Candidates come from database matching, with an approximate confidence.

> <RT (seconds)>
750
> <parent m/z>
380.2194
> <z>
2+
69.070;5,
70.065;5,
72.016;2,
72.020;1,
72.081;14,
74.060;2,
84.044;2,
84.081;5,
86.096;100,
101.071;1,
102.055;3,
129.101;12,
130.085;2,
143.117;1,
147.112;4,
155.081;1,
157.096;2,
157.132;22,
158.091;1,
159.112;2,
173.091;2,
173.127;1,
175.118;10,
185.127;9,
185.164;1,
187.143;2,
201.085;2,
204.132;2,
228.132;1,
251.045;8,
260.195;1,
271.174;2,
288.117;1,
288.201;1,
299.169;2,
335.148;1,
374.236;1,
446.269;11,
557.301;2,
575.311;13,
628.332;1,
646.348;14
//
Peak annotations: imm. L/I (86.096), a2 (157.132), y6 (646.348), y5 (575.311), y4 (446.269), y1 (175.118), b2 (185.127), imm. E (102.055), y5-H2O (557.301), internal AE-CO (173.091), imm. E-H2O (84.044), internal AE (201.085), y2-NH3 (271.174), imm. T (74.060), y2 (288.201), y6-H2O (628.332), internal EGT (288.117), y1-NH3 (158.091)
Proposed peptides:
  IAEGTIR (firm)
Error: -5.8 ppm; Bonds covered: 5 of 6; Taxon: Nitrospira moscoviensis

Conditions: This one is from Nitrospira moscoviensis. The sample: run type: fraction series; strain: M-1; genome: NZ_CP011801.1; material: cells; medium: NOB mineral salts medium with nitrite; setting: membrane bioreactor, steady state; extract: soluble protein fraction, high pH reversed-phase fractionated; fraction: high pH fraction 1. The enzyme used for digestion was trypsin. MS used: Q Exactive.